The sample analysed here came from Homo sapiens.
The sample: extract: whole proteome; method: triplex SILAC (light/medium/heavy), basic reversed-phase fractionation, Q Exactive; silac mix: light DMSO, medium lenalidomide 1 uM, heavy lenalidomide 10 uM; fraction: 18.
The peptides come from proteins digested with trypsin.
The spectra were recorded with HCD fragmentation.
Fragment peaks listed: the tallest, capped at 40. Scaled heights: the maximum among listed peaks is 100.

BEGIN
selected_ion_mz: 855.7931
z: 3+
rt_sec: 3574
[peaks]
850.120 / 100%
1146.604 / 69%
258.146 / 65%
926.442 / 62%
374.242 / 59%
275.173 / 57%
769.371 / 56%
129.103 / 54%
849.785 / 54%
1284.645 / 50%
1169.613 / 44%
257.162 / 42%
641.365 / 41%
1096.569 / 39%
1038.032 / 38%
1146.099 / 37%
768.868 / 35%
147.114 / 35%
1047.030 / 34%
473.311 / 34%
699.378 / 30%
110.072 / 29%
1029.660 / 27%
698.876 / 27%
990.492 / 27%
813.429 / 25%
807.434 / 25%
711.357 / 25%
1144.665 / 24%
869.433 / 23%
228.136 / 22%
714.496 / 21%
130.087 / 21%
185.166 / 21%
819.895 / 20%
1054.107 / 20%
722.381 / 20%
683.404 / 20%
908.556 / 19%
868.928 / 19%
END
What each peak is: y1+ at 147.11 | y2+ at 275.17 | y3+ at 374.24 | y4+ at 473.31 | y6+ at 714.50 | y10+ at 1144.67 | y11++ at 641.37 | y12++ at 698.88 | b10+ at 1169.61 | b11+ at 1284.65 | b12++ at 711.36 | b13++ at 768.87 | b15++ at 868.93 | b16++ at 926.44 | b17++ at 990.49 | b18++ at 1047.03 | b19++ at 1096.57 | b20++ at 1146.10 | y1-H2O+ at 129.10 | y1-NH3+ at 130.09 | y2-H2O+ at 257.16 | y2-NH3+ at 258.15 | b18-H2O++ at 1038.03 | precursor-H2O+++ at 849.79 | precursor-NH3+++ at 850.12 | internal VQ at 228.14 | immonium H at 110.07 | y12++ M+1 at 699.38 | b13++ M+1 at 769.37 | b15++ M+1 at 869.43 | b20++ M+1 at 1146.60
Top hit: KRGFAFVTFDDHDTVDKIVVQK (99%)
Error: +7.3 ppm
Matched intensity: 87%
Backbone bonds with an ion: 11 of 21
Source protein: Heterogeneous nuclear ribonucleoprotein A3 (HNRNPA3, P51991)
Location: 166-187
Precursor neutral mass: 2564.357 Da
Order not fixed by the main ion series: K1-D10, T14-V15